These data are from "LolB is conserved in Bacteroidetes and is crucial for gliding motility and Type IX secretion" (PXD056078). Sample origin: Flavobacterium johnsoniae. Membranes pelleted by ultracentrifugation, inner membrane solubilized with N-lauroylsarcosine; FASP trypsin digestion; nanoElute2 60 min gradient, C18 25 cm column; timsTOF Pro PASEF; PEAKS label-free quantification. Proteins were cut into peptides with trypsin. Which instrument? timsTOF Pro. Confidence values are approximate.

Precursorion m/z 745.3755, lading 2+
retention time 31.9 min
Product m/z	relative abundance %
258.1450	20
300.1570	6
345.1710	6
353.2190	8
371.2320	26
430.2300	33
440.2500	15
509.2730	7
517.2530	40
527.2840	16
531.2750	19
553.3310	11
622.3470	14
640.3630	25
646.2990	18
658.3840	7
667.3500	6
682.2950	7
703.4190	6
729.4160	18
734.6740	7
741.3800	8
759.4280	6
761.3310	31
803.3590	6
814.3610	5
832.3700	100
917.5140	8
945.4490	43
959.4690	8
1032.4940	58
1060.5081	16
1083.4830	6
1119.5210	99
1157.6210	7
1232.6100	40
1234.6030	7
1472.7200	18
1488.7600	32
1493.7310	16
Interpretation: SAVLSSLADDTPEGK (prob. 99%)
Modified residues: none; Elemental formula: C62H104N16O26; Monoisotopic mass: 1488.7308 Da; Mass error: +3.8 ppm; Matched intensity: 74%; Cleavages seen: 9 of 14; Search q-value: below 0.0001; From protein: Potassium-transporting ATPase ATP-binding subunit (kdpB, A0A1M5U5V9); Residues: 335-349; Order not fixed by the main ion series: S1-V3, P12-K15
Interpreted peaks: 430.2300: y4, 531.2750: y5, 646.2990: y6, 761.3310: y7, 832.3700: y8, 945.4490: y9, 1032.4940: y10, 1119.5210: y11, 1232.6100: y12, 258.1450: b3, 371.2320: b4, 658.3840: b7, 729.4160: b8, 959.4690: b10, 1060.5081: b11, 814.3610: y8-H2O, 353.2190: b4-H2O, 440.2500: b5-H2O, 527.2840: b6-H2O, 640.3630: b7-H2O, 300.1570: internal LAD